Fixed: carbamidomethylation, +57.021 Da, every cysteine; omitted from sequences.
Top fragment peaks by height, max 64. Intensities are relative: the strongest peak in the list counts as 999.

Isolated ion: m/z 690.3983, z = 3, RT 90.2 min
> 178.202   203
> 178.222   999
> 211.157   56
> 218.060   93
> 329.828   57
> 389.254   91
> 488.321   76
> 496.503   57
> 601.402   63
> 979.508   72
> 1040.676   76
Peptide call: GCIVDANLSVLNLVIVK(gg)K
How sure: 0.90
Formula: C91H161N25O27S | Error: +0.8 ppm | Matched intensity: 22% | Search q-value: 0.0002 | Observed mass: 2068.173 Da | Order not shown by the fragments: G1-C2, I3-V10, L11-V14, K17-K18
Peak assignments: 218.06 (b2), 389.25 (y2), 488.32 (y3), 601.40 (y4), 1040.68 (y8)

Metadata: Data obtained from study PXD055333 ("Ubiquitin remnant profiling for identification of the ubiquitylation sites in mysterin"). The specimen is from Homo sapiens. Proteins were cut into peptides with trypsin. Fragmentation by HCD; spectra measured on Orbitrap Fusion Lumos.